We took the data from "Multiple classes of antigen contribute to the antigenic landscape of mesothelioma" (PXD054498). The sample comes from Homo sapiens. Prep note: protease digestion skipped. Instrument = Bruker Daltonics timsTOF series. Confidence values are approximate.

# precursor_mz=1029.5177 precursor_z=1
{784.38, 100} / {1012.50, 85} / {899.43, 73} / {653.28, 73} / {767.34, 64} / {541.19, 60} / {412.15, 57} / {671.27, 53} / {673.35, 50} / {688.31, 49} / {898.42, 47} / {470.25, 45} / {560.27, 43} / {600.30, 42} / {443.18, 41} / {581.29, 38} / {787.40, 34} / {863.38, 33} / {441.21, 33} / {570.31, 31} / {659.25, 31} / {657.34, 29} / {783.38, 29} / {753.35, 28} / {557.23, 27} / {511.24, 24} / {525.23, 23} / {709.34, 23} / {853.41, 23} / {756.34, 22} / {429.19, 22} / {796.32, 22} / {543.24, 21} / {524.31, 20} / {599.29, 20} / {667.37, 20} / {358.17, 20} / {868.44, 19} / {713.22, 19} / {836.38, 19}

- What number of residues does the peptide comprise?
  It contains 9 residues.

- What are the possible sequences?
  IEVQEGQNL
How sure: 99%
Other possibilities: none in contention

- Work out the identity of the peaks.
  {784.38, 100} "b7" / {1012.50, 85} "precursor-NH3" / {899.43, 73} "y8-NH3" / {653.28, 73} "n/a" / {767.34, 64} "b7-NH3" / {541.19, 60} "n/a" / {412.15, 57} "n/a" / {671.27, 53} "y6-NH3" / {673.35, 50} "n/a" / {688.31, 49} "y6" / {898.42, 47} "b8" / {470.25, 45} "b4" / {560.27, 43} "y5" / {600.30, 42} "n/a" / {443.18, 41} "int QEGQ" / {581.29, 38} "b5-H2O" / {787.40, 34} "y7" / {863.38, 33} "n/a" / {441.21, 33} "n/a" / {570.31, 31} "n/a" / {659.25, 31} "n/a" / {657.34, 29} "n/a" / {783.38, 29} "n/a" / {753.35, 28} "n/a" / {557.23, 27} "n/a" / {511.24, 24} "n/a" / {525.23, 23} "n/a" / {709.34, 23} "n/a" / {853.41, 23} "n/a" / {756.34, 22} "n/a" / {429.19, 22} "n/a" / {796.32, 22} "n/a" / {543.24, 21} "y5-NH3" / {524.31, 20} "n/a" / {599.29, 20} "b5" / {667.37, 20} "n/a" / {358.17, 20} "n/a" / {868.44, 19} "n/a" / {713.22, 19} "n/a" / {836.38, 19} "n/a"

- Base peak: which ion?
  Peak m/z 784.38 -> b7: the first 7 residues (IEVQEGQ), charge 1+.